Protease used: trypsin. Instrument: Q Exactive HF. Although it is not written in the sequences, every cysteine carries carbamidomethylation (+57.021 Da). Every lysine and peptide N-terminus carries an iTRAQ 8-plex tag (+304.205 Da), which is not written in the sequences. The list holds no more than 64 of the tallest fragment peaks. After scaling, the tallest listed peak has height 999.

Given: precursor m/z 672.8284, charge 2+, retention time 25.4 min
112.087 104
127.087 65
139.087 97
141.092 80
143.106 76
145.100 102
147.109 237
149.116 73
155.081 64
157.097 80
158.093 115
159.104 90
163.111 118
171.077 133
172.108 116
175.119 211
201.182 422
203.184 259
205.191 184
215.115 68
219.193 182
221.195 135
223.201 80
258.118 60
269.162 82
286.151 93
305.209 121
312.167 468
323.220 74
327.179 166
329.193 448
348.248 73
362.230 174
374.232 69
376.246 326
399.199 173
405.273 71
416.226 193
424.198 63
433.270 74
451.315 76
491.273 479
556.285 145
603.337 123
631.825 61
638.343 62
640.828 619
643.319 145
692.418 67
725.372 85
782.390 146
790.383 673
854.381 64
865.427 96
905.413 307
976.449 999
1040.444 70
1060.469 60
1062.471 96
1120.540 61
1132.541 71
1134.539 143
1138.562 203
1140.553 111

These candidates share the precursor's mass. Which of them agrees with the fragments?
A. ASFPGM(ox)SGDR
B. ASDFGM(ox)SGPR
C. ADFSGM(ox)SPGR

C.

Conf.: high, 99%
Marked peaks:
y8-CH4SO	790.383
precursor-CH4SO(2+)	640.828
b2	491.273
y3-NH3	312.167
y3	329.193
b1	376.246
y9-CH4SO	905.413
y1	175.119
y4	416.226
y4-NH3	399.199
b5	782.390
y6-CH4SO	556.285
cleaved tag	305.209
y1-NH3	158.093
R-NH3 immonium	112.087
b6-CH4SO	865.427
b4	725.372
a1	348.248
y2-NH3	215.115
y8	854.381
b3	638.343